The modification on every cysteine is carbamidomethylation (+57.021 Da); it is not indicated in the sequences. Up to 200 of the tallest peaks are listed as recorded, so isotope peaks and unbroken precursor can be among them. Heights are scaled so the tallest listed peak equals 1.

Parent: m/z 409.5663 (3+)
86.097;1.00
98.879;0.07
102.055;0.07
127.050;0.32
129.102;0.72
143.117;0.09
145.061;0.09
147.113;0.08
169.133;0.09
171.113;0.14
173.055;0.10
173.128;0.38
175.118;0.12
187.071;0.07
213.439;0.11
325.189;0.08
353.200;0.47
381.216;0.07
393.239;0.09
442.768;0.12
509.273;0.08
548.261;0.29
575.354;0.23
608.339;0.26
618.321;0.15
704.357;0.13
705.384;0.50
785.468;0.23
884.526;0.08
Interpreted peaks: y1 (175.118) | y7 (785.468) | y7^2 (393.239) | y8 (884.526) | y8^2 (442.768) | b2 (173.055) | a2 (145.061) | immonium L/I (86.097)
Suggested sequence: GDAVVGSIKQPR (90%)
PTMs: none
Molecular formula: C52H91N17O17
Calculated mass: 1225.6779 Da
Intensity explained: 29%
Backbone bonds with an ion: 4 of 11
Precursor neutral mass: 1225.677 Da
Order not shown by the fragments: G1-D2, A3-V4, G6-P11

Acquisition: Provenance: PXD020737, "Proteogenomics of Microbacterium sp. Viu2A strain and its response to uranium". The sample material stems from Microbacterium sp. Sample conditions: strain: Viu2A. Protein digestion was performed with trypsin. Measured on Q Exactive HF.